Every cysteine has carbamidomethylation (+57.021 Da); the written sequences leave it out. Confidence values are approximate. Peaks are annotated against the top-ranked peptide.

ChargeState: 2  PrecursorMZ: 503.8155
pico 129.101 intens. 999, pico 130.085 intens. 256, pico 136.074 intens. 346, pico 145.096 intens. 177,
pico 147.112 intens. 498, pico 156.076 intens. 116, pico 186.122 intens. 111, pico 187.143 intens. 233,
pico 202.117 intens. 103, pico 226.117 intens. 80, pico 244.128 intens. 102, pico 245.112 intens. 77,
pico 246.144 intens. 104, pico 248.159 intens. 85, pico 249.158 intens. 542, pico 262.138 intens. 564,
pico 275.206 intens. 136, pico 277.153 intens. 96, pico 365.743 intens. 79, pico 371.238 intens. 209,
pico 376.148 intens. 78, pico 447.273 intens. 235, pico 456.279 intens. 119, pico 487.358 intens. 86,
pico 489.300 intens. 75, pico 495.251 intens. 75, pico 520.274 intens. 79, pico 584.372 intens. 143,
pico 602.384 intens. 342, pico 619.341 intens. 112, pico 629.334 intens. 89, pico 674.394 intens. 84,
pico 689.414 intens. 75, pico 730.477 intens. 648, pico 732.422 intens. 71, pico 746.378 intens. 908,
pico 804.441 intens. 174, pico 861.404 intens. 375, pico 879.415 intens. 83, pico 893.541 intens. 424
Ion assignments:
- y1-H2O, 129.101
- y1-NH3, 130.085
- immonium Y, 136.074
- y1, 147.112
- internal KD, 244.128
- a2, 249.158
- y2, 275.206
- b2, 277.153
- y6(2+), 365.743
- y7(2+), 447.273
- internal KDLV, 456.279
- y4, 487.358
- b4, 520.274
- y5-H2O, 584.372
- y5, 602.384
- y6, 730.477
- b6, 732.422
- y7, 893.541
Best candidate: IYKDLVKK (very high, 99%)
Modifications: none | Elemental formula: C48H83N11O12 | Bonds covered: 6 of 7 | Source protein: Heavy metal translocating P-type ATPase (Fjoh_3074, A5FFC0) | Position in protein: 182-189 | Neutral mass: 1005.616 Da

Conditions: The sample was taken from Flavobacterium johnsoniae UW101. Proteins were proteolysed with trypsin. Acquisition instrument: Orbitrap Fusion Lumos.